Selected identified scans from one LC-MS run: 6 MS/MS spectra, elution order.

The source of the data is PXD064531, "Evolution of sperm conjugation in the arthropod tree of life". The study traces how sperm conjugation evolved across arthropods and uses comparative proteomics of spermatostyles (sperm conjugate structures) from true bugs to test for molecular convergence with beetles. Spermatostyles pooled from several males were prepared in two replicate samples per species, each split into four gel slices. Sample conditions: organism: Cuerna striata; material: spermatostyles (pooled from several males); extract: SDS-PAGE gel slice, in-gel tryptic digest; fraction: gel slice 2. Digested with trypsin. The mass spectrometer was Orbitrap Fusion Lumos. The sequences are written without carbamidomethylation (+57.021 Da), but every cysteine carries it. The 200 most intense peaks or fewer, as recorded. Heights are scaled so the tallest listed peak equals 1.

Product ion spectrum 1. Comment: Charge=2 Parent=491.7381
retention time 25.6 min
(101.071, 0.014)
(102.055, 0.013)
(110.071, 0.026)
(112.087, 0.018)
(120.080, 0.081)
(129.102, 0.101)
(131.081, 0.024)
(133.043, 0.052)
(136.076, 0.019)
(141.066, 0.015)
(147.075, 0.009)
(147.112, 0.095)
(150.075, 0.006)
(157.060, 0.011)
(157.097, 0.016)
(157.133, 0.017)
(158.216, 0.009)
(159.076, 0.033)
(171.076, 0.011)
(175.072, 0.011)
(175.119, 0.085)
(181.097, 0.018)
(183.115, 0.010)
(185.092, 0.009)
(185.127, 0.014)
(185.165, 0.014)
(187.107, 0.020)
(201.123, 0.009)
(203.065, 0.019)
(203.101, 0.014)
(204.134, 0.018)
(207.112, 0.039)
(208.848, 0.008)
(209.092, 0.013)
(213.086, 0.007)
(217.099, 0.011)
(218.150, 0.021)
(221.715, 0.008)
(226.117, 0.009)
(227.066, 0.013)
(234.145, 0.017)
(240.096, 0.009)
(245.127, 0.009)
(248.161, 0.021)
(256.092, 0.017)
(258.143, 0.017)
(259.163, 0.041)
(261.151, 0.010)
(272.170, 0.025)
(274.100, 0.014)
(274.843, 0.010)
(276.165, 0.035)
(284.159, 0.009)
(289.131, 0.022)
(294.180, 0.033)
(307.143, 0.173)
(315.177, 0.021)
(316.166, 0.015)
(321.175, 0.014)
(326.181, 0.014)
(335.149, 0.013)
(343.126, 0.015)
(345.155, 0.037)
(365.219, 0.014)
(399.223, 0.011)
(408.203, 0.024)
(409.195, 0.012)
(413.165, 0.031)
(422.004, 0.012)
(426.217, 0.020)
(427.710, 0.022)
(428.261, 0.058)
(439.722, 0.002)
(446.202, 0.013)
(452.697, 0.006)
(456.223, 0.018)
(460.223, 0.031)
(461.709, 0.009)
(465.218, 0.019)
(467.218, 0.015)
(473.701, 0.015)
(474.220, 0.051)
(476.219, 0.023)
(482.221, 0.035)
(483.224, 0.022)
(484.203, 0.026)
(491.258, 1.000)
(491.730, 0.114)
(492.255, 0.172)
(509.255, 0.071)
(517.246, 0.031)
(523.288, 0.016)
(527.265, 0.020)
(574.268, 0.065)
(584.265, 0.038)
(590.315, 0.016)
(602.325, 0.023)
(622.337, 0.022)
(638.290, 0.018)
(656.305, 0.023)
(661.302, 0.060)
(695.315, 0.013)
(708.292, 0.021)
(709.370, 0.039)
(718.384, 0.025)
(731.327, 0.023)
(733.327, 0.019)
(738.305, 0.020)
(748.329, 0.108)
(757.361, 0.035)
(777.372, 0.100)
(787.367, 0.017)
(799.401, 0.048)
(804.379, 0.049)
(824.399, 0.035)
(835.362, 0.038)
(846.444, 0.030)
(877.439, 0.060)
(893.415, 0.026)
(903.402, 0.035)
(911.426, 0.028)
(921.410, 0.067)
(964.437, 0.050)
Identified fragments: [(147.112, "y1 +K"), (234.145, "y2 +S"), (321.175, "y3 +S"), (408.203, "y4 +S"), (509.255, "y5 +T"), (622.337, "y6 +I"), (709.370, "y7 +S"), (824.399, "y8 +D"), (911.426, "y9 +S"), (456.223, "y9(2+)"), (159.076, "b2 +AS"), (274.100, "b3 +D"), (474.220, "b5 +SI"), (129.102, "y1-18"), (893.415, "y9-18"), (141.066, "b2-18"), (256.092, "b3-18"), (343.126, "b4-18"), (731.327, "b8-18"), (131.081, "a2")]
Leading candidate: ASDSITSSSK
Confidence in the match: very high, 99%
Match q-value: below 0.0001
Source protein: Cilia- and flagella-associated protein 157 (g.14598, A0A1B6G5B9)
Residues whose order the peaks leave open: none

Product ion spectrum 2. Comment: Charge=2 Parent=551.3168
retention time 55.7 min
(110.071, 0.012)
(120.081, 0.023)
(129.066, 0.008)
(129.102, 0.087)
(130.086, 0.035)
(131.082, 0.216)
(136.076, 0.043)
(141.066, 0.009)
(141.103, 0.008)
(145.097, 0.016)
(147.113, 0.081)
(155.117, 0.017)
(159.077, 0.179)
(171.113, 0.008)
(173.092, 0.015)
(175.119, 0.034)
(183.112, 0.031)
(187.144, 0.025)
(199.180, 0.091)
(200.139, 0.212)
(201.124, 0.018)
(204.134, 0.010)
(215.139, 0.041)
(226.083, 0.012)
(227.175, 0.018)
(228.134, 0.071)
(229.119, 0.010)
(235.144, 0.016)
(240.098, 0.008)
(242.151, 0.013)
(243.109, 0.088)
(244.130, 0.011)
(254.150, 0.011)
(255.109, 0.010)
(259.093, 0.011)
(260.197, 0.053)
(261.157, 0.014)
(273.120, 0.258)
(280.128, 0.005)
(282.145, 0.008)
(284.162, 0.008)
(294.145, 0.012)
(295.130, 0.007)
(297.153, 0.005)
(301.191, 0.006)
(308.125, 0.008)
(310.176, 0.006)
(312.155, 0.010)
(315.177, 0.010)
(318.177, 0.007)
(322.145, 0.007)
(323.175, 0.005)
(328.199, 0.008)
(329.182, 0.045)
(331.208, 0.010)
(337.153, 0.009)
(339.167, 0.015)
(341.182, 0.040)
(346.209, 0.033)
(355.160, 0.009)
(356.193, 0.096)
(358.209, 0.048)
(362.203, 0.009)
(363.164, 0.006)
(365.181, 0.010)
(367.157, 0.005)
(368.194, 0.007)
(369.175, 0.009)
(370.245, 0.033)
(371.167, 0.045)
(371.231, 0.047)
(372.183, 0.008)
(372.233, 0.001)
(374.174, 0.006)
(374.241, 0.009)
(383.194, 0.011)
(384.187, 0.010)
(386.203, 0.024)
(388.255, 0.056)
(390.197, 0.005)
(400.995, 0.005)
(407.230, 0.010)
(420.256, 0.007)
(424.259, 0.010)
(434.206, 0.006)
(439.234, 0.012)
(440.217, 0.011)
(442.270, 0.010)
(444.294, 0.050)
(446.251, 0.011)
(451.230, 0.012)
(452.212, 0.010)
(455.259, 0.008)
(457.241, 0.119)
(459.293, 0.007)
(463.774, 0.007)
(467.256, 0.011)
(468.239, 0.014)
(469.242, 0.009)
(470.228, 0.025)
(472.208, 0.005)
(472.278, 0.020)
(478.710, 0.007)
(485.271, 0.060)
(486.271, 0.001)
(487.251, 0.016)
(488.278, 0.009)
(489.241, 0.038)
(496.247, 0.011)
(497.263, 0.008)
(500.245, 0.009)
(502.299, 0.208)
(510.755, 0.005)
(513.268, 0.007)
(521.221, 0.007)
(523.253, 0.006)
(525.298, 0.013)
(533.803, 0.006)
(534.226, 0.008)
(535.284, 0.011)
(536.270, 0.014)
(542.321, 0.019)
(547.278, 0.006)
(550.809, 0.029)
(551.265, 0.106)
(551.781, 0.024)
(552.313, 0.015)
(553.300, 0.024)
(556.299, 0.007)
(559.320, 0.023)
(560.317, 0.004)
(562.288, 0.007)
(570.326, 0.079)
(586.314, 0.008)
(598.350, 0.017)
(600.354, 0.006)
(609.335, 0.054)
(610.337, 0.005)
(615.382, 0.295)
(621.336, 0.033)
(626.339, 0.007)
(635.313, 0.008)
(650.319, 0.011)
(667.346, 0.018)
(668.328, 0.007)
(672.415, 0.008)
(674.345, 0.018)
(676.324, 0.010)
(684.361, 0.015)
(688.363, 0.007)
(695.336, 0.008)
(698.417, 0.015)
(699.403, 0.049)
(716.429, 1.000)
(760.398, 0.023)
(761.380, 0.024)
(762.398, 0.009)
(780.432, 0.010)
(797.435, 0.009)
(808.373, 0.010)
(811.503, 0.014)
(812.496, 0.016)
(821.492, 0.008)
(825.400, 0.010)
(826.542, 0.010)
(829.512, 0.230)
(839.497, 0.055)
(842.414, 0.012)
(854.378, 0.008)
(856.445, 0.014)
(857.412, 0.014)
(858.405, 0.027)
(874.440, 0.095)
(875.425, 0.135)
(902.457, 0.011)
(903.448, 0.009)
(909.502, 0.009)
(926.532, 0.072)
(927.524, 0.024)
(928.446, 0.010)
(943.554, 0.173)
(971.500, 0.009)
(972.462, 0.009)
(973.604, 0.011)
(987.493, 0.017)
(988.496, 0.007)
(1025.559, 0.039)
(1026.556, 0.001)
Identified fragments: [(147.113, "y1 +K"), (260.197, "y2 +I"), (388.255, "y3 +Q"), (502.299, "y4 +N"), (615.382, "y5 +L"), (716.429, "y6 +T"), (829.512, "y7 +I"), (943.554, "y8 +N"), (472.278, "y8(2+)"), (159.077, "b2 +SA"), (273.120, "b3 +N"), (386.203, "b4 +I"), (487.251, "b5 +T"), (129.102, "y1-18"), (130.086, "y1-17"), (370.245, "y3-18"), (371.231, "y3-17"), (485.271, "y4-17"), (598.350, "y5-17"), (698.417, "y6-18"), (699.403, "y6-17"), (811.503, "y7-18"), (926.532, "y8-17"), (141.066, "b2-18"), (255.109, "b3-18"), (368.194, "b4-18"), (369.175, "b4-17"), (470.228, "b5-17"), (131.082, "a2"), (358.209, "a4"), (187.144, "int IT-28"), (200.139, "int NI-28"), (215.139, "int IT"), (228.134, "int NI"), (242.151, "int QI"), (243.109, "int NQ"), (329.182, "int NIT"), (356.193, "int LNQ"), (457.241, "int TLNQ"), (372.233, "y3-17 isotope"), (486.271, "y4-17 isotope")]
Leading candidate: SANITLNQIK
Confidence in the match: very high, 99%
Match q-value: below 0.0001
Residues whose order the peaks leave open: S1-A2

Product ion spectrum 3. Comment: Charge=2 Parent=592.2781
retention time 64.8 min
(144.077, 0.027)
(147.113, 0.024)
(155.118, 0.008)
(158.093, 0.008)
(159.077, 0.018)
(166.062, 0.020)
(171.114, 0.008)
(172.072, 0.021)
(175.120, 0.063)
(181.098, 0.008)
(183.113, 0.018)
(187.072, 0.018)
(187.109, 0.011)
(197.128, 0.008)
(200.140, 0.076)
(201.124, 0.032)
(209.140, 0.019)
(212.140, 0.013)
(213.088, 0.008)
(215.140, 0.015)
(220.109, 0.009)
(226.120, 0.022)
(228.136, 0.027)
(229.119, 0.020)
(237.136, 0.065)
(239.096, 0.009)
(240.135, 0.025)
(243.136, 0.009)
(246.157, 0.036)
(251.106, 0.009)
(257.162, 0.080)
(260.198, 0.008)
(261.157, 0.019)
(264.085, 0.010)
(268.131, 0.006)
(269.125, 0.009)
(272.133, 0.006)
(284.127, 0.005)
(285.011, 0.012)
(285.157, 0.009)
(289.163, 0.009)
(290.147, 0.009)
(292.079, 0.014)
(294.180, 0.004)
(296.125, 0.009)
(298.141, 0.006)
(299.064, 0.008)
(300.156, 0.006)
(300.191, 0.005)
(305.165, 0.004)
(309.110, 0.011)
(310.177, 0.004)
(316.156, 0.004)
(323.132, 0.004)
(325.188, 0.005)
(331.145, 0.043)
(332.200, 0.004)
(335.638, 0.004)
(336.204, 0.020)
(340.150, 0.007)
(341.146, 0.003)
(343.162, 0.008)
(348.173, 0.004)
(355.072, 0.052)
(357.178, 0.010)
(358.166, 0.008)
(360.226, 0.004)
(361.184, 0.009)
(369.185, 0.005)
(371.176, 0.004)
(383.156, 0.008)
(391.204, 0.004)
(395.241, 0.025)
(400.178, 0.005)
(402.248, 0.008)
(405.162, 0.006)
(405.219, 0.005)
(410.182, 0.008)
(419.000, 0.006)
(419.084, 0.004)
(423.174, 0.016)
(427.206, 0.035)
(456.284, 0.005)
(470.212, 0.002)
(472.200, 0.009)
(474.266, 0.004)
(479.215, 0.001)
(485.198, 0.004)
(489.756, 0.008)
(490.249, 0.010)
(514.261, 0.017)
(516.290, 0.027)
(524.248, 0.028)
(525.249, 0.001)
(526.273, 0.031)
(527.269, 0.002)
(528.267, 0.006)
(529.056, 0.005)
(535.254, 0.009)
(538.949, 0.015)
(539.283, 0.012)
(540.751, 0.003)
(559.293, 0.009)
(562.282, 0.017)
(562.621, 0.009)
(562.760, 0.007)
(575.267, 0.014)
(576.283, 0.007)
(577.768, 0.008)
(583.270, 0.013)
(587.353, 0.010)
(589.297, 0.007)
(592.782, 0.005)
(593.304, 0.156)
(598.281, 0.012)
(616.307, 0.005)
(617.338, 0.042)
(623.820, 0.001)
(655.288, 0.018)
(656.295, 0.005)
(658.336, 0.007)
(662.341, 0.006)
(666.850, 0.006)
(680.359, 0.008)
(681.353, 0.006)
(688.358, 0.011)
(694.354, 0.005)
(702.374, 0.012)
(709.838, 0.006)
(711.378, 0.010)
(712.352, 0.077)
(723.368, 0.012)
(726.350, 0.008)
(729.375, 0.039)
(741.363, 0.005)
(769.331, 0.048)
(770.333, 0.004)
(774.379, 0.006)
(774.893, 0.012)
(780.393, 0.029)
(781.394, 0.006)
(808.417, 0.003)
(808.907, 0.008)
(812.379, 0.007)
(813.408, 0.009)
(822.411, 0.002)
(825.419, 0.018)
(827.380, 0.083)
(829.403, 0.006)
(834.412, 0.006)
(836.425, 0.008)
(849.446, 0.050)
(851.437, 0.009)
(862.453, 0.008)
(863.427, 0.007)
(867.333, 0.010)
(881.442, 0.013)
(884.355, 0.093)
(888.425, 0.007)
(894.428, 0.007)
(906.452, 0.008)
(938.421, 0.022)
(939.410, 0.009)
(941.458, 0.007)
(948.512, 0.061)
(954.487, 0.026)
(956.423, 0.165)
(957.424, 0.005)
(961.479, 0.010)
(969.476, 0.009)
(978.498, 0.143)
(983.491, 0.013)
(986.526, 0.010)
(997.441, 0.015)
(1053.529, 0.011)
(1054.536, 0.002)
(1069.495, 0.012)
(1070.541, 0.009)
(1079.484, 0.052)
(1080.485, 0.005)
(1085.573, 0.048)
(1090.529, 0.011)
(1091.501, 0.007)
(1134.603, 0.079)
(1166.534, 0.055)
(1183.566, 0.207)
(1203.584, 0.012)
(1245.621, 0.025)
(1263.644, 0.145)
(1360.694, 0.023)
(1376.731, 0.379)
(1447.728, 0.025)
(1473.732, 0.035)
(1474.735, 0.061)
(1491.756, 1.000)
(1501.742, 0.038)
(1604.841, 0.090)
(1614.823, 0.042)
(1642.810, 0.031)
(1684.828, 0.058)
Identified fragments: [(175.120, "y1 +R"), (290.147, "y2 +D"), (427.206, "y3 +H"), (526.273, "y4 +V"), (712.352, "y5 +W"), (827.380, "y6 +D"), (956.423, "y7 +E"), (1069.495, "y8 +L"), (535.254, "y8(2+)"), (228.136, "b2 +NL"), (357.178, "b3 +E"), (472.200, "b4 +D"), (158.093, "y1-17"), (272.133, "y2-18"), (410.182, "y3-17"), (938.421, "y7-18"), (340.150, "b3-17"), (200.140, "a2"), (583.270, "prec-18(2+)"), (957.424, "y7 isotope")]
Leading candidate: NLEDWVHDR
Confidence in the match: high, 90%
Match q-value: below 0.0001
Source protein: NADH dehydrogenase [ubiquinone] 1 beta subcomplex subunit 9 (g.20519, A0A1B6FYR4)
Residues whose order the peaks leave open: none
Looks chimeric with: VHVFDLNVNK (2+, m/z 592.83): y1 147.113, b2 237.136, y2 261.157, b3 336.204, y3 360.226, y4 474.266, y5 587.353, y6 702.374, b6 711.378, y7 849.446, y8 948.512, y9 1085.573

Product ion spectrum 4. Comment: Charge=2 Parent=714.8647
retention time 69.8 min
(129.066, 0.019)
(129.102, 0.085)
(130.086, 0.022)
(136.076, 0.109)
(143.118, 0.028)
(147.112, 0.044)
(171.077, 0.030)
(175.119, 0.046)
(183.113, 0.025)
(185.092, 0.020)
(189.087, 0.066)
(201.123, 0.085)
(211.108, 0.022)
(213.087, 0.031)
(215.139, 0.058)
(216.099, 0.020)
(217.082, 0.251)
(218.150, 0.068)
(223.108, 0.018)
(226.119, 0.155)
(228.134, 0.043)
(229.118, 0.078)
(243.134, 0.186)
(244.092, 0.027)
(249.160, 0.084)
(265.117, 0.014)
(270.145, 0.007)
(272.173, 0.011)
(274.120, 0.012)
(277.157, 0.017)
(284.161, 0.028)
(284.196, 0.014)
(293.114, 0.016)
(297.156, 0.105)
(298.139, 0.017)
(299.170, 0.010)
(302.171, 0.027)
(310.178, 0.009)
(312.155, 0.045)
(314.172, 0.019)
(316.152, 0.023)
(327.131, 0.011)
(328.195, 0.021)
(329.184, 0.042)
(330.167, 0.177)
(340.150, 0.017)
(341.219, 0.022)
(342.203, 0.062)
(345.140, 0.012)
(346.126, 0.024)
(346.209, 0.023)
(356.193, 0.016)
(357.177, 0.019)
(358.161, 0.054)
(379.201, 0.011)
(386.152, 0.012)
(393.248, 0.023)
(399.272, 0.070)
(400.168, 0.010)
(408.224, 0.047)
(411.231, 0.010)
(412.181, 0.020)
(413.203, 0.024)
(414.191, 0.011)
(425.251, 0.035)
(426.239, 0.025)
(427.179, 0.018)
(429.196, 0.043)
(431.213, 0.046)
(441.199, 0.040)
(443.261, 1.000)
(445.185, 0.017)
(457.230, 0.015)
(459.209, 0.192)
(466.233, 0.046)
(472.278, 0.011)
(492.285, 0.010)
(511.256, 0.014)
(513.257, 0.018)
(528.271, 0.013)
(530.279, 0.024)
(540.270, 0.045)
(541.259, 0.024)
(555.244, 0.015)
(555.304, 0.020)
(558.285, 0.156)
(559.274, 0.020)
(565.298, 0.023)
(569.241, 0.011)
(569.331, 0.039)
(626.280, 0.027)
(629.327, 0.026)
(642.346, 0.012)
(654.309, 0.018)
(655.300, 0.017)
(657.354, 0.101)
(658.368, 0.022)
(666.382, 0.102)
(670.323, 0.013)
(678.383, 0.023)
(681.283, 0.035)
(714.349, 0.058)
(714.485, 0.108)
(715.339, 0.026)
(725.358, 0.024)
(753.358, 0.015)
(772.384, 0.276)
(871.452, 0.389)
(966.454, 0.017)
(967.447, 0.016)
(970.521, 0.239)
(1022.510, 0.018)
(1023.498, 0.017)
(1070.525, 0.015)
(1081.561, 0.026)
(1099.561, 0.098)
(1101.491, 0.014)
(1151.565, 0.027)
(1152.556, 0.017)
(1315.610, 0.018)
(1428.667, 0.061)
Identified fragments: [(147.112, "y1 +K"), (218.150, "y2 +A"), (346.209, "y3 +Q"), (443.261, "y4 +P"), (329.184, "y6(2+) +VD"), (970.521, "y9 +VVD"), (1099.561, "y10 +E"), (217.082, "b2 +TD"), (330.167, "b3 +L"), (459.209, "b4 +E"), (558.285, "b5 +V"), (657.354, "b6 +V"), (871.452, "b8 +DV"), (129.102, "y1-18"), (130.086, "y1-17"), (201.123, "y2-17"), (425.251, "y4-18"), (426.239, "y4-17"), (541.259, "y5-17"), (1081.561, "y10-18"), (312.155, "b3-18"), (441.199, "b4-18"), (540.270, "b5-18"), (189.087, "a2"), (302.171, "a3"), (431.213, "a4"), (530.279, "a5"), (185.092, "int DP-28"), (213.087, "int DP"), (215.139, "int LE-28"), (226.119, "int PQ"), (229.118, "int DL"), (243.134, "int LE"), (297.156, "int PQA"), (314.172, "int VVD"), (340.150, "int DLE-18"), (342.203, "int LEV"), (358.161, "int DLE"), (412.181, "int DPQA"), (427.179, "int DVDP"), (429.196, "int VDVD"), (457.230, "int DLEV")]
Leading candidate: TDLEVVDVDPQAK
Confidence in the match: very high, 99%
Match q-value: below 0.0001
Source protein: LTD domain-containing protein (g.39351, A0A1B6EN38)
Residues whose order the peaks leave open: T1-D2

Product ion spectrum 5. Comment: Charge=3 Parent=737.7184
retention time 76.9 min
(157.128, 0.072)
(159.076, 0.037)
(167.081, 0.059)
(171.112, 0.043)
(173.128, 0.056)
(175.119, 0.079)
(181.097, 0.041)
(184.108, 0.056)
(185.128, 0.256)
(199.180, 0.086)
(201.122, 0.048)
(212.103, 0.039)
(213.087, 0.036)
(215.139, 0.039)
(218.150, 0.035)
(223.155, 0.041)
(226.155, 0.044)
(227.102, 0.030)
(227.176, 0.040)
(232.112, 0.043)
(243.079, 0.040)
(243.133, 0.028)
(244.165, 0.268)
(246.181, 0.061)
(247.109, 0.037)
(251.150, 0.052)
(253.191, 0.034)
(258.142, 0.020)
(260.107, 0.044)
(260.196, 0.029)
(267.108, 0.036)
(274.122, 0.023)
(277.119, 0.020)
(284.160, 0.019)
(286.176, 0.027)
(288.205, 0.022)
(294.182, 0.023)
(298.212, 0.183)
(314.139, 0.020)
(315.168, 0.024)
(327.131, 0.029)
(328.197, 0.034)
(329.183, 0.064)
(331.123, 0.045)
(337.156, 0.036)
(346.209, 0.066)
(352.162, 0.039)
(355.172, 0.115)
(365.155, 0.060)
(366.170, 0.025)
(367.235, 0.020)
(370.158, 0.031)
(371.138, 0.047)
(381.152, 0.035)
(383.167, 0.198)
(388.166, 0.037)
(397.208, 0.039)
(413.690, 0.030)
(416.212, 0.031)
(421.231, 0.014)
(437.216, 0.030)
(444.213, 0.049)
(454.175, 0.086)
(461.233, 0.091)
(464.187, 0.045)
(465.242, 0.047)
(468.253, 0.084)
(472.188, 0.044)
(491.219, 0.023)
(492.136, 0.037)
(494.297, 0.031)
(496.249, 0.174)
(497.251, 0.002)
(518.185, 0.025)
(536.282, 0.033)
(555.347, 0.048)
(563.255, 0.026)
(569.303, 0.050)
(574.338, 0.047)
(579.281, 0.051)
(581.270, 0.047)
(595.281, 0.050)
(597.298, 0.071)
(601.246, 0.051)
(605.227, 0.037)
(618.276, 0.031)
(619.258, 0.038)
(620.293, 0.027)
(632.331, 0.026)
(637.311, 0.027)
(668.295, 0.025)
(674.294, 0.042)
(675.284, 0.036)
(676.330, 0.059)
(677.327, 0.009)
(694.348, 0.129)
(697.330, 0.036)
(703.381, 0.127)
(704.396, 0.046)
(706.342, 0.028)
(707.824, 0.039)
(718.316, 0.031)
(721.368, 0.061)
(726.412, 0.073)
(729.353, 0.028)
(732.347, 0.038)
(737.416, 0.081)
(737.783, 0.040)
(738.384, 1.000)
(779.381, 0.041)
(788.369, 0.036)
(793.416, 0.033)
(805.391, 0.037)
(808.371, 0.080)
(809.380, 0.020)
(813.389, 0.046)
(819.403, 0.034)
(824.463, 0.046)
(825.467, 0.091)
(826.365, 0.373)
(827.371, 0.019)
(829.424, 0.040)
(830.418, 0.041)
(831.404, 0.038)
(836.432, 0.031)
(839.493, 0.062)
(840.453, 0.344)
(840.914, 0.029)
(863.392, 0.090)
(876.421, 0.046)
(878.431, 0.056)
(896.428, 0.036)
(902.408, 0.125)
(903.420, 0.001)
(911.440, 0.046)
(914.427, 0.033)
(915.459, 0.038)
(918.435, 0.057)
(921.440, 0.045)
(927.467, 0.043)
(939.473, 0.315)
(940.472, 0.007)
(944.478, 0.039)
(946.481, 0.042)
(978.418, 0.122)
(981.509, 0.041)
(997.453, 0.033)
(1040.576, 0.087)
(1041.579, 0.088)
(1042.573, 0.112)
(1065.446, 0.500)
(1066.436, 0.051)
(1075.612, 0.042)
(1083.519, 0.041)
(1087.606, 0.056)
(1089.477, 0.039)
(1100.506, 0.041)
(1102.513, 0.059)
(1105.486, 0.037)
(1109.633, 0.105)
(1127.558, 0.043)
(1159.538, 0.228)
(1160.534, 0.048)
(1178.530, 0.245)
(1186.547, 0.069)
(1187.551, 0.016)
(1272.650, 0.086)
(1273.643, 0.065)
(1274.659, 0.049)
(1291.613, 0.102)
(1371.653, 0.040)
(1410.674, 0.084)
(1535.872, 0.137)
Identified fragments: [(246.181, "y2 +VK"), (840.453, "y7"), (1109.633, "y10 +GIV"), (159.076, "b2 +TG"), (383.167, "b4 +SH"), (496.249, "b5 +I"), (597.298, "b6 +T"), (826.365, "b9 +GGD"), (413.690, "b9(2+)"), (1102.513, "b11 +IY"), (1159.538, "b12 +G"), (819.403, "b16(2+)"), (876.421, "b17(2+) +N"), (365.155, "b4-18"), (579.281, "b6-18"), (921.440, "b10-18"), (918.435, "b18-17(2+)"), (355.172, "a4"), (468.253, "a5"), (569.303, "a6"), (329.183, "int NTL"), (331.123, "int TGGD"), (381.152, "int HEN"), (497.251, "b5 isotope"), (827.371, "b9 isotope"), (1160.534, "b12 isotope")]
Leading candidate: TGSHITGGDIYGIVHENTLVK
Confidence in the match: high, 90%
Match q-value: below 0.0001
Source protein: H(+)-transporting two-sector ATPase (g.32260, A0A1B6FJR4)
Residues whose order the peaks leave open: T1-G2, S3-H4, G7-D9, I10-Y11, I13-V14, H15-E16, T18-L19, V20-K21

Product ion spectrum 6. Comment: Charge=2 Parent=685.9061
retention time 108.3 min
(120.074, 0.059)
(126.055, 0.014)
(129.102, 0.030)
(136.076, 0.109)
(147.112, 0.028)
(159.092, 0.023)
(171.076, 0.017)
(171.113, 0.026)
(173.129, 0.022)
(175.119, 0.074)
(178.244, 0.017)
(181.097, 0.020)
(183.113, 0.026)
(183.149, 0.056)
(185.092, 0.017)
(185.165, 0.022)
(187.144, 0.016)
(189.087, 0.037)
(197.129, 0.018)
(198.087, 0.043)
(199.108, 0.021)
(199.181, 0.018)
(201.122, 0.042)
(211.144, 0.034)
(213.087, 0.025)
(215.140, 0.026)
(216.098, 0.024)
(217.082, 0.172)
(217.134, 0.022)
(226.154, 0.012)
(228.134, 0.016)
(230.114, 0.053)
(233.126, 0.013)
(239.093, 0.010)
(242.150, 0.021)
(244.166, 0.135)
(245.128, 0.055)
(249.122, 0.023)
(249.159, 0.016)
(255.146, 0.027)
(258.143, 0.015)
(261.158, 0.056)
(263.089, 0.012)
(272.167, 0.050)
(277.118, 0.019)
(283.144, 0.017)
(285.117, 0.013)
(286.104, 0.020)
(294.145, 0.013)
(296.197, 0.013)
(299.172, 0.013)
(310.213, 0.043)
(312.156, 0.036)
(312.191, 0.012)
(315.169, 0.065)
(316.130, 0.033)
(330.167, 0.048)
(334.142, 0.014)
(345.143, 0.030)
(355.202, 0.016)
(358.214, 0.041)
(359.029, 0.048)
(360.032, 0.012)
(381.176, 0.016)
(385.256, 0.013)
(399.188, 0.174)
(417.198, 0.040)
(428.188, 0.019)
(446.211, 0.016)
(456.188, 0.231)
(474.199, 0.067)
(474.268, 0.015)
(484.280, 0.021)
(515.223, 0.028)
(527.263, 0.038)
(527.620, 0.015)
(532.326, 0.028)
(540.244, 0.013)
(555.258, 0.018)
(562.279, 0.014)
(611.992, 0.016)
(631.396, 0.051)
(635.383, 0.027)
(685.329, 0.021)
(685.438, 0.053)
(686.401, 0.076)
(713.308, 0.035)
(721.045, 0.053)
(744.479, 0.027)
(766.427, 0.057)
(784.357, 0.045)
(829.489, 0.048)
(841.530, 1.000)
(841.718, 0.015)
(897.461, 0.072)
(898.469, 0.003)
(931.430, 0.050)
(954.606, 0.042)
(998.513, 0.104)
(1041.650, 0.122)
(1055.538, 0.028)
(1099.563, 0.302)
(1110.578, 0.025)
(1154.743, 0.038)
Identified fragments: [(175.119, "y1 +R"), (385.256, "y3 +LP"), (532.326, "y4 +F"), (631.396, "y5 +V"), (744.479, "y6 +I"), (841.530, "y7 +P"), (954.606, "y8 +I"), (1041.650, "y9 +S"), (1154.743, "y10 +L"), (217.082, "b2 +SE"), (330.167, "b3 +L"), (417.198, "b4 +S"), (255.146, "y2-17"), (312.156, "b3-18"), (399.188, "b4-18"), (189.087, "a2"), (310.213, "int PIV"), (358.214, "int FLP")]
Leading candidate: SELSIPIVFLPR
Confidence in the match: very high, 99%
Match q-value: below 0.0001
Residues whose order the peaks leave open: S1-E2, L10-P11